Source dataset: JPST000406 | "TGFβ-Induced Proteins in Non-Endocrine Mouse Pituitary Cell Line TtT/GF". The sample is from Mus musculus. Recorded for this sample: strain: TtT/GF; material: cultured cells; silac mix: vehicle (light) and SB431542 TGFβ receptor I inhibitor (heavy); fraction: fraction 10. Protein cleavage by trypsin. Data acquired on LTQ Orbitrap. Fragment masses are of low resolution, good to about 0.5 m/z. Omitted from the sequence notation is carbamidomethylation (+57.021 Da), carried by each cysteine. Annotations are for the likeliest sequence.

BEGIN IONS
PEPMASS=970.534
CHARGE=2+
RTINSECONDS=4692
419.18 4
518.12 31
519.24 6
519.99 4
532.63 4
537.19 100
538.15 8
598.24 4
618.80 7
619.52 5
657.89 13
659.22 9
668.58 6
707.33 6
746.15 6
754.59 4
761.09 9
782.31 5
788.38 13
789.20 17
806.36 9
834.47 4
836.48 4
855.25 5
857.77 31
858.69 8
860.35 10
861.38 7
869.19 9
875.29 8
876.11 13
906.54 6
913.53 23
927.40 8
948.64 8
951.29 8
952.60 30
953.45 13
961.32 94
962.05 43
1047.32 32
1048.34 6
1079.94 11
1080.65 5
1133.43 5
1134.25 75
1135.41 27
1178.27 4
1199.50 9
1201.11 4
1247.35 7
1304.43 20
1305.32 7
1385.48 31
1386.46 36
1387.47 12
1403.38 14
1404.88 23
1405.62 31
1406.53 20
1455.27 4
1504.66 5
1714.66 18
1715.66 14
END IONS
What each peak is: b4-NH3 419.18; b5-NH3 518.12; b5-NH3 isotope 519.24; y4-NH3 519.99; y4 537.19; y4 isotope 538.15; y6 707.33; b8-H2O 788.38; b8-NH3 789.20; b8 806.36; y7 836.48; y16++ 857.77; b9-H2O 875.29; b9-NH3 876.11; y17++ 906.54; prec-H2O++ 961.32; y9 1047.32; y9 isotope 1048.34; y10 1134.25; y10 isotope 1135.41; y11 1247.35; y12 1304.43; y12 isotope 1305.32; b14-H2O 1385.48; b14-NH3 1386.46; b14-NH3 isotope 1387.47; b14 1403.38; y13 1405.62; y13 isotope 1406.53; y14 1504.66; y16 1714.66; y16 isotope 1715.66
Peptide matches: {"QPPLVTGISPNEGIPWTK[Label:13C(6)]": "secure"}
Chemical formula: C83[13C]6H140N22O26 | Monoisotopic mass: 1939.0510 Da | Cleavages seen: 11 of 17 | Observed mass: 1939.053 Da | Stretches of unproven order: P3-L4, P10-N11, G13-I14, P15-K18